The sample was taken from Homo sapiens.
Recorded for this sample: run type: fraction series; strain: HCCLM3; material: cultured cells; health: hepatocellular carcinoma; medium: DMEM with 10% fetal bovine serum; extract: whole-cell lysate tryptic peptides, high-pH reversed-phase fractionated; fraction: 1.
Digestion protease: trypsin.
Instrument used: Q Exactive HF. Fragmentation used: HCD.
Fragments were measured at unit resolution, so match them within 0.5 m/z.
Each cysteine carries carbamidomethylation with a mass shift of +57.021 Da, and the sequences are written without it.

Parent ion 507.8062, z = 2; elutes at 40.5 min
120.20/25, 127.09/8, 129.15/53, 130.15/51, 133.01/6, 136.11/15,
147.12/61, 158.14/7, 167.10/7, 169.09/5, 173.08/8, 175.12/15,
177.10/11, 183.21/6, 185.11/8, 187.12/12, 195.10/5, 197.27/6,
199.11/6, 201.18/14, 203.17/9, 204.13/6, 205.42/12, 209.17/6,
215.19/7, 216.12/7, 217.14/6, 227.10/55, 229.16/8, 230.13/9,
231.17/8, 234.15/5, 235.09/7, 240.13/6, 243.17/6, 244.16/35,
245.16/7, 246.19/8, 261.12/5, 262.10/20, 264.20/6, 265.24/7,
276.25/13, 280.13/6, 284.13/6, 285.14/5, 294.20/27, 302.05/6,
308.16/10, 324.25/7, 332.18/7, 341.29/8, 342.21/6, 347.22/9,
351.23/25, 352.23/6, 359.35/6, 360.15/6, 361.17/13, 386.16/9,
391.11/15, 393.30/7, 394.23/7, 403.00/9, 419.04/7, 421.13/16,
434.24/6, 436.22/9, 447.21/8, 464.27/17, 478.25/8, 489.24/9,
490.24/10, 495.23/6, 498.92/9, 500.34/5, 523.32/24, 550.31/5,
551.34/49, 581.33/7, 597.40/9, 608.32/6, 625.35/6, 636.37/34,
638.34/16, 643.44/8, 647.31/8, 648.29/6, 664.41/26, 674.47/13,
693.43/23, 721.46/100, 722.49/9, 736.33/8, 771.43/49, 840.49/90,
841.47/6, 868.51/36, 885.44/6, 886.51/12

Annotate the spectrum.
147.12: y1 +K; 294.20: y2 +F; 351.23: y3 +G; 464.27: y4 +L; 674.47: y6 +PL; 771.43: y7 +P; 244.16: b2 +SR; 341.29: b3 +P; 551.34: b5 +PL; 664.41: b6 +L; 721.46: b7 +G; 868.51: b8 +F; 129.15: y1-18; 227.10: b2-17; 324.25: b3-17; 421.13: b4-17; 647.31: b6-17; 523.32: a5; 693.43: a7; 276.25: y2-18 or b5^2; 498.92: parent-18^2; 120.20: F immonium; 352.23: y3 isotope; 722.49: b7 isotope

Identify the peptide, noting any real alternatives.
- SRPPLLGFK (secure)